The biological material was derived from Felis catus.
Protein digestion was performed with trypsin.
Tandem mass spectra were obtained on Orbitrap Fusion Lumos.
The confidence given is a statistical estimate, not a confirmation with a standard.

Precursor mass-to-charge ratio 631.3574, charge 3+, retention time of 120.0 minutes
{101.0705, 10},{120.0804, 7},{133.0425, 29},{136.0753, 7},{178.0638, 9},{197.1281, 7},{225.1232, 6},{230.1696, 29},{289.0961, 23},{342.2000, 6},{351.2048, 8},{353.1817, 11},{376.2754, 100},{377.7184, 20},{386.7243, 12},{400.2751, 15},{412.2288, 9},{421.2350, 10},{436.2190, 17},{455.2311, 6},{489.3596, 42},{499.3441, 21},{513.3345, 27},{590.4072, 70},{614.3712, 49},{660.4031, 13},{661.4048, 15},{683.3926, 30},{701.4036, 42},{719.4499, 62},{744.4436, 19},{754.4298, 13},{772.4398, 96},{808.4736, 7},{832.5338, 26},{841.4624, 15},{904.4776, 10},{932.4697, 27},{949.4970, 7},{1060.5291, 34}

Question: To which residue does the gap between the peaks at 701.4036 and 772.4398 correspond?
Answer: The residue matching the gap of 71.0362 is alanine (A), residue mass 71.0371.

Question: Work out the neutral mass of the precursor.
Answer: Subtract 1.00728 from the m/z and multiply the result by 3: 1891.050 Da.

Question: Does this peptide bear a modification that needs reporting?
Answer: Yes, this peptide has a TMT 6/10/11-plex tag on the N-terminus, carbamidomethylation on C7 and a TMT 6/10/11-plex tag on K13.

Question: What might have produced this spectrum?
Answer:
1. (+229.16)-GLVDSAC(+57.02)QLETLK(+229.16) - 99%

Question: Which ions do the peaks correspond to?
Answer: 101.0705 (immonium Q) | 133.0425 (immonium C(cam)) | 230.1696 (whole tag) | 289.0961 (internal C(+57.02)Q) | 376.2754 (y(1)+) | 400.2751 (b(2)+) | 489.3596 (y(2)+) | 499.3441 (b(3)+) | 590.4072 (y(3)+) | 614.3712 (b(4)+) | 683.3926 (b(5)-H2O+) | 701.4036 (b(5)+) | 719.4499 (y(4)+) | 744.4436 (a(6)+) | 754.4298 (b(6)-H2O+) | 772.4398 (b(6)+) | 832.5338 (y(5)+) | 904.4776 (a(7)+) | 932.4697 (b(7)+) | 1060.5291 (b(8)+)